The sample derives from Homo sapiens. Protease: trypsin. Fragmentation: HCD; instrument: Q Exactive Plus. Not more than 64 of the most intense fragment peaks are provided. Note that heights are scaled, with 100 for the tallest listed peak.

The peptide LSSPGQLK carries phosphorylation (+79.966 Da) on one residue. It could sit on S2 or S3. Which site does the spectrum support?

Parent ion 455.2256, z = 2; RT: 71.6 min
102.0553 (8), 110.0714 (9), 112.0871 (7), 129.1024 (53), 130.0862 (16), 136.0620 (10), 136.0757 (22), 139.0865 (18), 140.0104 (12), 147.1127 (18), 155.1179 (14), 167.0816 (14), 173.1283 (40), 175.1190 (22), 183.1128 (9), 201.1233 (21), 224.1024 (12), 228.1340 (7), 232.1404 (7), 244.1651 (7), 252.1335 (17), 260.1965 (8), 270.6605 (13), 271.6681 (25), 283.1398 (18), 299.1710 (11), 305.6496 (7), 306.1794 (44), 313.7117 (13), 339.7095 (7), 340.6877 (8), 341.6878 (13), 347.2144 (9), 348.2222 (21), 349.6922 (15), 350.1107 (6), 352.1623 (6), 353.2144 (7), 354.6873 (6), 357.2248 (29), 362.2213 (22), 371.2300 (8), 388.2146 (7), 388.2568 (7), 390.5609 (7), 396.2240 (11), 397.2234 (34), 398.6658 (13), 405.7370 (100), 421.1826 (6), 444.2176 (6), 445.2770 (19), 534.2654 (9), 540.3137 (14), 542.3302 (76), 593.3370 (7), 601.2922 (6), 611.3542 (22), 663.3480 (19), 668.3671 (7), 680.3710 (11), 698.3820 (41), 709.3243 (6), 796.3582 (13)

ion(s): b2 at 201.1233 and y6 at 709.3243 | fits: S3 | does not fit: S2. Modification site S3, peptide LSS[+79.9663]PGQLK.

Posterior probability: 0.99
Explained peaks:
ion	m/z
y1-H2O	129.10
y1-NH3	130.09
y1	147.11
a2	173.13
b2-H2O	183.11
b2	201.12
y2	260.20
y5²⁺	271.67
internal-PGQ	283.14
internal-GQL	299.17
y6-H3PO4²⁺	306.18
y7-H3PO4²⁺	349.69
b3-H2O	350.11
y3-NH3	371.23
y3	388.26
internal-PGQL	396.22
y4	445.28
y5	542.33
y6-H3PO4	611.35
y7-H3PO4	698.38
y6	709.32
y7	796.36